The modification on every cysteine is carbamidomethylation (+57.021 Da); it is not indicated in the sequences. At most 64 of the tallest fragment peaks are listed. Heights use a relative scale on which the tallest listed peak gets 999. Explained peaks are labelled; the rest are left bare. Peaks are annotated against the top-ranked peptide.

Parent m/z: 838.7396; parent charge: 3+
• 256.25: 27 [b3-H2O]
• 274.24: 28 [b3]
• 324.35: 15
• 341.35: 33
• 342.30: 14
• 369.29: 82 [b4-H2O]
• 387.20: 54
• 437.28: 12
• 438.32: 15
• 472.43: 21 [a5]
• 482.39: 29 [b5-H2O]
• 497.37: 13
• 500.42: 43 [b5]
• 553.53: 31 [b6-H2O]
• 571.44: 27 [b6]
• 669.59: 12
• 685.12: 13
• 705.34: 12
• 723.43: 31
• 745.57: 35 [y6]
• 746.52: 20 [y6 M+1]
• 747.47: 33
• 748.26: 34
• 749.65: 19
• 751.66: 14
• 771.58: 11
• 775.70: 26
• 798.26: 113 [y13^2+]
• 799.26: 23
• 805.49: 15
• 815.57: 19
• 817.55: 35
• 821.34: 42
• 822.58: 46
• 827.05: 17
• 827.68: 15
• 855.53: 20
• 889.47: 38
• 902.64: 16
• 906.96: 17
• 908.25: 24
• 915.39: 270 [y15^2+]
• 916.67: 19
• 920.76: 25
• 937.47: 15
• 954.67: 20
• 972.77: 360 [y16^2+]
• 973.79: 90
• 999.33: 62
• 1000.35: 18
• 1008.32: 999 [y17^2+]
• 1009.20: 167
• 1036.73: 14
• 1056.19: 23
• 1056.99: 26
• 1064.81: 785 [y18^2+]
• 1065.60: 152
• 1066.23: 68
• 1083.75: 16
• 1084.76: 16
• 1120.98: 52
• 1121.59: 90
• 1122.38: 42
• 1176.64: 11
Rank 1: DGTIIADFSPEFANYKPEDEKK (confidence 0.99)
Mods: none
Elemental formula: C113H168N26O39
Monoisotopic mass: 2513.1962 Da
Precursor mass error: +0.3 ppm
Backbone bonds with an ion: 7 of 21
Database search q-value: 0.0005
Source protein: Germination protein M (HNR31_000457, A0A7V9Z4C2)

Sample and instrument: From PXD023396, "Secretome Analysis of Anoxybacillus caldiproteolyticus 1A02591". Organism: Thermaerobacillus caldiproteolyticus. Sample conditions: strain: 1A02591; material: culture supernatant (secretome); medium: casein medium (0.3% casein, 0.2% yeast extract, artificial seawater, pH 7.5); time: 12 h growth at 55°C; extract: TCA/acetone precipitated proteins, trypsin digest; genome: JAEILW000000000. The proteins were cleaved with trypsin. Instrument and fragmentation method: LTQ Orbitrap Elite, CID. The fragment scans are low resolution (about ±0.5 m/z).